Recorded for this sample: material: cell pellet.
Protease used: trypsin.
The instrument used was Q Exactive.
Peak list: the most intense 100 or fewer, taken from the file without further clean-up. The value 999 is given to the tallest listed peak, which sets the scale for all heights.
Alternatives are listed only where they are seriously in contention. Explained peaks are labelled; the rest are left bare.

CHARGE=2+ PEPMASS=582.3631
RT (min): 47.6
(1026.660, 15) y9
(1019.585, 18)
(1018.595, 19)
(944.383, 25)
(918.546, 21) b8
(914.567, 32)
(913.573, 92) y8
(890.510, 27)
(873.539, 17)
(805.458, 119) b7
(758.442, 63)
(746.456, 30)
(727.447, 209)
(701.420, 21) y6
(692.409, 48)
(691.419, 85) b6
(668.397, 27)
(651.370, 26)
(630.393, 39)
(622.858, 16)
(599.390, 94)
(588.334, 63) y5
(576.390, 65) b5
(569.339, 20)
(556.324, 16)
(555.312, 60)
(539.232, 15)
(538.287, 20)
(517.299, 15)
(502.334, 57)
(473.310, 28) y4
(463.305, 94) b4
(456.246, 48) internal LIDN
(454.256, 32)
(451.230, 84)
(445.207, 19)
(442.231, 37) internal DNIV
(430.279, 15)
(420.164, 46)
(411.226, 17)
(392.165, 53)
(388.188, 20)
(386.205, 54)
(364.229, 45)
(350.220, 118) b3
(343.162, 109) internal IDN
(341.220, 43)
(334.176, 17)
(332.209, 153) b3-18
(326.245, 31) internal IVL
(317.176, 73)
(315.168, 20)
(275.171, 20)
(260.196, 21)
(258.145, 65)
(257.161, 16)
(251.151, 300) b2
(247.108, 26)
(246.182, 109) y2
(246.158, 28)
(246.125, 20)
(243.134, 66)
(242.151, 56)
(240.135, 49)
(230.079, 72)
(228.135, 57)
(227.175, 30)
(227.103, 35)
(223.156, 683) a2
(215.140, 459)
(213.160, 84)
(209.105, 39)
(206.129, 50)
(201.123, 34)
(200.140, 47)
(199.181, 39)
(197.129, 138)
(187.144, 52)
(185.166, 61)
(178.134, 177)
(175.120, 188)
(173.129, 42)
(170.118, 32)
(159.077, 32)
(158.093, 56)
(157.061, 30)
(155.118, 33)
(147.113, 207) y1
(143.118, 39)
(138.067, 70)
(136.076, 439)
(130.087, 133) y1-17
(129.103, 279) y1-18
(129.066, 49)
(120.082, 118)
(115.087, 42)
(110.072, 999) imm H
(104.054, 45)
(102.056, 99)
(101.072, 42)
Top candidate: HIVLIDNIVK - near certain
Calculated mass: 1162.7074 Da | Precursor error: +3.7 ppm | Bonds covered: 9 of 9 | From protein: Asparagine synthetase domain-containing protein (FUT82_08570, A0A0B7GPN4) | Measured neutral mass: 1162.712 Da
Probably mixed in: ELLEDAM(+15.99)EHPEKYPQLTIR (4+), giving y1 175.120, b2 243.134, y4 502.334, y5 630.393, y6 727.447, y7 890.510